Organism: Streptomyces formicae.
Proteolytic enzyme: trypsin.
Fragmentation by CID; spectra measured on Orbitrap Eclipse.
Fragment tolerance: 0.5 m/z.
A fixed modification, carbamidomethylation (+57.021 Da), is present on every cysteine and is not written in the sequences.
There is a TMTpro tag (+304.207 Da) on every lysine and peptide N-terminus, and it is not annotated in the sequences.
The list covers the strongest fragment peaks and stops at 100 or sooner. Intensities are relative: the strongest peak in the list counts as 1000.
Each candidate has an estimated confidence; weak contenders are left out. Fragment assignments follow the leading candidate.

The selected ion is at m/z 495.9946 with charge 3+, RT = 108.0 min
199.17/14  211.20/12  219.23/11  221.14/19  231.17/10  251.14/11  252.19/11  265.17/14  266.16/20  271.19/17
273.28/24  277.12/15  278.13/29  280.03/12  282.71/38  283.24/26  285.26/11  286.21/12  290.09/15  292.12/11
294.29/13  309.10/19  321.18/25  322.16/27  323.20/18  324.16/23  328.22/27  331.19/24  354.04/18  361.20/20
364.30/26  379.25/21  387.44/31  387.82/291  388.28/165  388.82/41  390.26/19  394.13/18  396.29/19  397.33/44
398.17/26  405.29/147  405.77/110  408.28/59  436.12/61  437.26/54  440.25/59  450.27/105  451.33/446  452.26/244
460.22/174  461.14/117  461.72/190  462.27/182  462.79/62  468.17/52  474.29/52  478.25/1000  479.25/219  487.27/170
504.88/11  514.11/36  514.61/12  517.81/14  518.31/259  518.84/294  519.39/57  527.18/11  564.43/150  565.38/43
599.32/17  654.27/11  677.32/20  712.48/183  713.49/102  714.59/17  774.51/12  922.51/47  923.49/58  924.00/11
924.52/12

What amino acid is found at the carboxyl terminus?
Lysine (K).

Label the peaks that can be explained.
451.33 [y1]; 564.43 [y2]; 282.71 [y2^2+]; 387.82 [y4^2+]; 712.48 [b3]; 405.29 [b4^2+]; 922.51 [b5]; 461.72 [b5^2+]; 518.31 [b6^2+ or y6^2+]; 565.38 [y2 isotope]; 713.49 [b3 isotope]

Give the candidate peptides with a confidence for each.
FFLPLLK - secure

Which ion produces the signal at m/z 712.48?
The ion b3 gives the peak at m/z 712.48; it corresponds to the first 3 residues (FFL), charge 1+.

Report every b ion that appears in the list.
b3, b4 and b5.

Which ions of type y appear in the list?
y1, y2 and y4.